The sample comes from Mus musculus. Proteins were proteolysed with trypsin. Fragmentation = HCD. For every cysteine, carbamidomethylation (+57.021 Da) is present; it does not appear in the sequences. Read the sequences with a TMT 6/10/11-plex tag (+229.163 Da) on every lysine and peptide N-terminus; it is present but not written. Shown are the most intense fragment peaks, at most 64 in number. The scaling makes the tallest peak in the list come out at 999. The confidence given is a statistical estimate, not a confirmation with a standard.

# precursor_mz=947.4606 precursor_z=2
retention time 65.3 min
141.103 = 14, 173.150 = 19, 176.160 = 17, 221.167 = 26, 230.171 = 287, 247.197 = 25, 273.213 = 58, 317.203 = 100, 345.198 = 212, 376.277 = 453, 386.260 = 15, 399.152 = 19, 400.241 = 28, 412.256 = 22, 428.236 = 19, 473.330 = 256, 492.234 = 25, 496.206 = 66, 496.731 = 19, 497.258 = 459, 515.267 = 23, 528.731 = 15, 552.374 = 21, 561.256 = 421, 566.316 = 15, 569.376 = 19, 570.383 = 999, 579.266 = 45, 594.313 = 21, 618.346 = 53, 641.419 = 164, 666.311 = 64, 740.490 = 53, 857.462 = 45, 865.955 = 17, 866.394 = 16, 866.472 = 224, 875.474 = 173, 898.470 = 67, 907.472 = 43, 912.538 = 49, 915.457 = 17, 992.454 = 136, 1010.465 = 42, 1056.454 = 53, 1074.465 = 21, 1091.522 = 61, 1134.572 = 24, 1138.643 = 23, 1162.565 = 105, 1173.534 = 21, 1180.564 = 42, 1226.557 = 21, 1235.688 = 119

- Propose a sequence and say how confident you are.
  DM[Oxidation]S[Phospho]PPEGDVAPPK
Certainty: very strong

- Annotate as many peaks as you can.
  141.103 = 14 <unassigned>, 173.150 = 19 <unassigned>, 176.160 = 17 <unassigned>, 221.167 = 26 <unassigned>, 230.171 = 287 <cleaved tag>, 247.197 = 25 <unassigned>, 273.213 = 58 <unassigned>, 317.203 = 100 <a1>, 345.198 = 212 <b1>, 376.277 = 453 <y1>, 386.260 = 15 <unassigned>, 399.152 = 19 <int PEGD>, 400.241 = 28 <unassigned>, 412.256 = 22 <unassigned>, 428.236 = 19 <b2-CH4SO>, 473.330 = 256 <y2>, 492.234 = 25 <b2>, 496.206 = 66 <int PPEGD>, 496.731 = 19 <unassigned>, 497.258 = 459 <unassigned>, 515.267 = 23 <unassigned>, 528.731 = 15 <unassigned>, 552.374 = 21 <y3-H2O>, 561.256 = 421 <b3-H3PO4>, 566.316 = 15 <unassigned>, 569.376 = 19 <unassigned>, 570.383 = 999 <y3>, 579.266 = 45 <unassigned>, 594.313 = 21 <unassigned>, 618.346 = 53 <y10++>, 641.419 = 164 <y4>, 666.311 = 64 <unassigned>, 740.490 = 53 <y5>, 857.462 = 45 <unassigned>, 865.955 = 17 <unassigned>, 866.394 = 16 <unassigned>, 866.472 = 224 <unassigned>, 875.474 = 173 <unassigned>, 898.470 = 67 <parent-H3PO4++>, 907.472 = 43 <unassigned>, 912.538 = 49 <y7>, 915.457 = 17 <parent-CH4SO++>, 992.454 = 136 <unassigned>, 1010.465 = 42 <unassigned>, 1056.454 = 53 <b8-H3PO4>, 1074.465 = 21 <unassigned>, 1091.522 = 61 <unassigned>, 1134.572 = 24 <unassigned>, 1138.643 = 23 <y9>, 1162.565 = 105 <unassigned>, 1173.534 = 21 <unassigned>, 1180.564 = 42 <unassigned>, 1226.557 = 21 <b10-H3PO4>, 1235.688 = 119 <y10>